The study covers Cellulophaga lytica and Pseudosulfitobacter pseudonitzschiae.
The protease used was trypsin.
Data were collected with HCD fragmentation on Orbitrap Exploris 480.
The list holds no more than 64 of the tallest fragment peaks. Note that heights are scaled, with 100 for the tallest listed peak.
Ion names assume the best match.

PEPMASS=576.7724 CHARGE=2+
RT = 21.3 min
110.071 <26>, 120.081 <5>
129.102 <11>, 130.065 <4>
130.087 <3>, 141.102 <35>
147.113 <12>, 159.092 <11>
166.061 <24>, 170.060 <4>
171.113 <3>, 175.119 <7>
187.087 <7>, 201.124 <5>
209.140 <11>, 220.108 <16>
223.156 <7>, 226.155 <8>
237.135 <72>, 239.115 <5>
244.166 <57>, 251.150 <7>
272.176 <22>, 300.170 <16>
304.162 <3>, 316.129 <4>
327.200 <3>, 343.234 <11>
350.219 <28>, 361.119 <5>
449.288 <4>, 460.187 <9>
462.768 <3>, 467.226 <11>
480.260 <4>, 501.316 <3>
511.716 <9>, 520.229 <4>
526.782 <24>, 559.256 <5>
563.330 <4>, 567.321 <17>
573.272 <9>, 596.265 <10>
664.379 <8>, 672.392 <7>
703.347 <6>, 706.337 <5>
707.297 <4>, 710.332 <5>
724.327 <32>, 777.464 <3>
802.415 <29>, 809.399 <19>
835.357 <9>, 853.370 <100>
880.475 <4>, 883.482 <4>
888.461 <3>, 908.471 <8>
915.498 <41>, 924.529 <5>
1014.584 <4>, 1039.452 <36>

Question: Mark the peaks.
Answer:
y1 +R	175.119
y2 +E	304.162
y3 +Y	467.226
y4 +E	596.265
y5 +Q	724.327
y6 +E	853.370
y7 +W	1039.452
y7++	520.229
b2 +IW	300.170
y5-NH3	707.297
y6-H2O	835.357
y7-NH3++	511.716
a2	272.176
W immonium	159.092

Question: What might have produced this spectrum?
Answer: IWEQEYER (prob. 99%)
Looks chimeric with: VHIVNMDVPK, 2+, precursor 576.32. Ions: y1 147.113, b2 237.135, y2 244.166, y3 343.234, b3 350.219, b4 449.288, b5 563.330, y6 703.347, y7 802.415, b7 809.399, b8 908.471, y8 915.498